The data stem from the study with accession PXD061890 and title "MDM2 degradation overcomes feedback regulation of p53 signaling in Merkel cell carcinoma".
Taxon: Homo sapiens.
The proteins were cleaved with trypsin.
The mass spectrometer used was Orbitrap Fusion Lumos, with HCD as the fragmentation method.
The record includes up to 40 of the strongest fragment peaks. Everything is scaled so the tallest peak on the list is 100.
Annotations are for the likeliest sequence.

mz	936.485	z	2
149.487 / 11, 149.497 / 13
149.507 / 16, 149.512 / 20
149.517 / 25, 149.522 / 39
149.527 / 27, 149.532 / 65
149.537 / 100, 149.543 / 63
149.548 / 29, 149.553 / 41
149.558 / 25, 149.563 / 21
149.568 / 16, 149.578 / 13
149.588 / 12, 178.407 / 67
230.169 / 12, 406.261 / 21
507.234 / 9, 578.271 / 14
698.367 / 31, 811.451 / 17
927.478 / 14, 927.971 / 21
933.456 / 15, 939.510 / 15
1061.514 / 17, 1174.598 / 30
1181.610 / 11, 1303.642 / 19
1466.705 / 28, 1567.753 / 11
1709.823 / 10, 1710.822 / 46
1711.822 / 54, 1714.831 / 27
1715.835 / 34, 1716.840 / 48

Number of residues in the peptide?
The peptide has 13 residues.

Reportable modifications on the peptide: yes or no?
Yes, it carries a TMTpro tag on the N-terminus and carbamidomethylation on C11.

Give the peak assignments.
507.234 [y4] | 578.271 [y5 +A] | 933.456 [y8 +NQL] | 1061.514 [y9 +Q] | 1174.598 [y10 +L] | 1303.642 [y11 +E] | 1466.705 [y12 +Y] | 406.261 [b1 +[+304.2071]-T] | 698.367 [b3 +YE] | 811.451 [b4 +L] | 939.510 [b5 +Q] | 1181.610 [b7 +NQ] | 927.478 [p-H2O(2+)] | 927.971 [p-NH3(2+)]

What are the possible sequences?
[+304.2071]-TYELQNQLAAC[+57.0215]TR
Probability: 0.99

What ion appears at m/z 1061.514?
m/z: 1061.514 | Ion: y9 | Description: the last 9 residues (QNQLAACTR), charge 1+

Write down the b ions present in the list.
b1, b3, b4, b5 and b7.